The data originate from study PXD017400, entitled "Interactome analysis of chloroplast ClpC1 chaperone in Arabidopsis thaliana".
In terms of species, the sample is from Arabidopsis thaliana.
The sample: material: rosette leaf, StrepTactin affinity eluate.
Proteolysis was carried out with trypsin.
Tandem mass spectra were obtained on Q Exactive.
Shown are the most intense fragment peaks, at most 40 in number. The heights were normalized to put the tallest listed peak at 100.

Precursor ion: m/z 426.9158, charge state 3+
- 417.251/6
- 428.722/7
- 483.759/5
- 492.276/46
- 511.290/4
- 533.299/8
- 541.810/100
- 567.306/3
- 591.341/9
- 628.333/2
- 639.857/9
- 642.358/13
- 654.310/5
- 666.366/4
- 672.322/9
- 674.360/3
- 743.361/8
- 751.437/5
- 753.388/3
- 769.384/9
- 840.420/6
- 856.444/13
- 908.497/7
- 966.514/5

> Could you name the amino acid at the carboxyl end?
Arginine [R].

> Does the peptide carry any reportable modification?
No reportable modification.

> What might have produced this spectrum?
PVVGRQPQIER 0.99

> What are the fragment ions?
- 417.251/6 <y3>
- 428.722/7 <?>
- 483.759/5 <y8-17^2>
- 492.276/46 <y8^2>
- 511.290/4 <?>
- 533.299/8 <y9-17^2>
- 541.810/100 <y9^2>
- 567.306/3 <?>
- 591.341/9 <y10^2>
- 628.333/2 <?>
- 639.857/9 <?>
- 642.358/13 <y5>
- 654.310/5 <?>
- 666.366/4 <?>
- 672.322/9 <?>
- 674.360/3 <?>
- 743.361/8 <?>
- 751.437/5 <?>
- 753.388/3 <y6-17>
- 769.384/9 <?>
- 840.420/6 <?>
- 856.444/13 <?>
- 908.497/7 <y7-18>
- 966.514/5 <y8-17>